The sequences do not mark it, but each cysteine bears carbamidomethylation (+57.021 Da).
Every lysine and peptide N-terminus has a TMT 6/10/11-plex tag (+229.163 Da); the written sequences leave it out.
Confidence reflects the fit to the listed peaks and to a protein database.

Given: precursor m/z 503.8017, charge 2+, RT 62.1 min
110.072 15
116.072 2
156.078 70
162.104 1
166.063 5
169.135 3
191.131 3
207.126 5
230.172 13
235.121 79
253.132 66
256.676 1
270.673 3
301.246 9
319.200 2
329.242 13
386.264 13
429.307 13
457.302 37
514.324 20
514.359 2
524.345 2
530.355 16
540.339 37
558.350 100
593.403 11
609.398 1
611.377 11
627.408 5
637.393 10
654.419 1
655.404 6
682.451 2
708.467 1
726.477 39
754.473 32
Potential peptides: {"VGATPVPH": "99%"}
PTMs: only the fixed ones
Chemical formula: C43[13C]4H76N11[15N]O12
Calculated monoisotopic mass: 1005.5810 Da
Precursor mass error: +7.8 ppm
Intensity explained: 88%
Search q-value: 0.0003
Source protein: Lipoprotein (Dhaf_1485, B8FP12)
Residues: 47-54
Specificity: one end was not made by the enzyme
Identified fragments: imm H = 110.072 | y1 = 156.078 | intact tag = 230.172 | y2-H2O = 235.121 | y2 = 253.132 | a1 = 301.246 | b1 = 329.242 | b2 = 386.264 | a3 = 429.307 | b3 = 457.302 | a4 = 530.355 | b4-H2O = 540.339 | b4 = 558.350 | a5 = 627.408 | b5-H2O = 637.393 | b5 = 655.404 | a6 = 726.477 | b6 = 754.473

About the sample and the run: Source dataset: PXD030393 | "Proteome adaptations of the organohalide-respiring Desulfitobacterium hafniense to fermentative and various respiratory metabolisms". Sample from Desulfitobacterium hafniense DCB-2. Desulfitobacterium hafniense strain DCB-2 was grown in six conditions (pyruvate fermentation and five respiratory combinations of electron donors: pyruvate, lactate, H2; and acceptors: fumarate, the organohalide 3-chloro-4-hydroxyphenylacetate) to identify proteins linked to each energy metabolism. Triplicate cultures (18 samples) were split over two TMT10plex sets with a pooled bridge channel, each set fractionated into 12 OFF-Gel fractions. Conditions of this sample: strain: DCB-2; material: cells; extract: OFF-Gel peptide fraction; fraction: 10. Cleavage enzyme: trypsin. The fragmentation method was HCD, and the measurements were made on Orbitrap Fusion Lumos.